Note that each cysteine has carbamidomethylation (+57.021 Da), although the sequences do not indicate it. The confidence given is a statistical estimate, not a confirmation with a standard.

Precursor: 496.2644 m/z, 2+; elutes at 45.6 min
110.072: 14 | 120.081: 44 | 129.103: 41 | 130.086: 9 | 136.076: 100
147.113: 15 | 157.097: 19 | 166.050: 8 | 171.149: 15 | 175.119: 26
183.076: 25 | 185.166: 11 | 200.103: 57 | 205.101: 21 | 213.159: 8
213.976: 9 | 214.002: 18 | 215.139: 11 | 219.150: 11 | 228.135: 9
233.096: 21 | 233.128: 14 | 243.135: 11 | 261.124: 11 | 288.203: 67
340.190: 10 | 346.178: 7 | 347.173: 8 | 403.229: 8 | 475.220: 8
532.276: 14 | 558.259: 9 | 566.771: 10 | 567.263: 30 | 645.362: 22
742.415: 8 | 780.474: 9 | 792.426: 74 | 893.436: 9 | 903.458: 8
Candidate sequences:
- AQFLEDIR | 0.99
Mods: none
Formula: C44H70N12O14
Calculated monoisotopic mass: 990.5134 Da
Precursor mass error: +0.8 ppm
Intensity explained: 45%
Taxon: Danio rerio
Measured neutral mass: 990.514 Da
Residues whose order the peaks leave open: A1-Q2
Assignments:
- imm(F), 120.08
- y1, 175.12
- b2-NH3, 183.08
- b2, 200.10
- int(LE-CO), 215.14
- int(LE), 243.14
- y2, 288.20
- b3, 347.17
- y3, 403.23
- y4, 532.28
- y5, 645.36
- y6, 792.43
- y7-NH3, 903.46

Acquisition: Origin (species): Danio rerio. Label-free proteomics of the zebrafish gastrointestinal tract to identify proteins underlying sexual dimorphism in digestion, absorption and drug metabolism. Proteins were proteolysed with trypsin. Precursors were fragmented using HCD; instrument: Q Exactive HF.